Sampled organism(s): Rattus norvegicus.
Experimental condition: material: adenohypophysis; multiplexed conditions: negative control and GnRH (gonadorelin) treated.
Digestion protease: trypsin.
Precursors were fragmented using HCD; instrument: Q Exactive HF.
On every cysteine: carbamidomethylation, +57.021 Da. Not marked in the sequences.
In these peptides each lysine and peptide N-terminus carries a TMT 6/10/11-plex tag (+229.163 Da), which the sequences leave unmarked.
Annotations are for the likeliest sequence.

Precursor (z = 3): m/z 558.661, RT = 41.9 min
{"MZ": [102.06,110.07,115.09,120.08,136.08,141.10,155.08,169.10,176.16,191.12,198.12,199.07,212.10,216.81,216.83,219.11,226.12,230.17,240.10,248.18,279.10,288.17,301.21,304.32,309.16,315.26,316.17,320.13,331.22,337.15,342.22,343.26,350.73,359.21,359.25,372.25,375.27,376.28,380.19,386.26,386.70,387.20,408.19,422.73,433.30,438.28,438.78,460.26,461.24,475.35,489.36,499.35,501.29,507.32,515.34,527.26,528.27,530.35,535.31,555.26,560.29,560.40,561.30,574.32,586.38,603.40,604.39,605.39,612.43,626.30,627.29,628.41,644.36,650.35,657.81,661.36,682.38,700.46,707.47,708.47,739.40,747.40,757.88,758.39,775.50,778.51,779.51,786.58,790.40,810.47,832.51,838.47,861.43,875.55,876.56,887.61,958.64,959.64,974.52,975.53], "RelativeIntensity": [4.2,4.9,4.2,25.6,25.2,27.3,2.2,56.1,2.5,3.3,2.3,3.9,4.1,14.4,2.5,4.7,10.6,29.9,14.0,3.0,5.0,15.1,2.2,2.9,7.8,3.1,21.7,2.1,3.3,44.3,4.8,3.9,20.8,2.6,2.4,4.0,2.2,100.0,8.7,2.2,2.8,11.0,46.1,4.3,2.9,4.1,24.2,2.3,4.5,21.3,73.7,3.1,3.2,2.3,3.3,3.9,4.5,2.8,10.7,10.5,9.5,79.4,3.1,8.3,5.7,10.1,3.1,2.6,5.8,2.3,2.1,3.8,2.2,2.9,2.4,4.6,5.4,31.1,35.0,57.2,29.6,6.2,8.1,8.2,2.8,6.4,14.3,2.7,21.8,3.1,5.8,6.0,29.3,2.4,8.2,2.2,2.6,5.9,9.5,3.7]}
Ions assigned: 102.06 = imm. E; 230.17 = whole tag; 342.22 = y4-17^2+; 350.73 = y4^2+; 359.25 = y1-17; 376.28 = y1; 461.24 = b2; 475.35 = y2; 507.32 = y7^2+; 574.32 = b3; 586.38 = y3-17; 603.40 = y3; 661.36 = b4; 700.46 = y4; 790.40 = b5; 861.43 = b6; 974.52 = b7
Match: CALSEALPQVK
Posterior probability: 99%
Alternatives: none close
Modifications: only the fixed ones; Intensity explained: 26%; Bond coverage: 9 of 10; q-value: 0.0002; Residues whose order the peaks leave open: C1-A2
Likely also present: GVLLYGPPGCGK, charge 3, m/z 559.33; its peaks: 386.26 = b2; 433.30 = y2; 499.35 = b3; 612.43 = b4; 650.35 = y4; 747.40 = y5; 775.50 = b5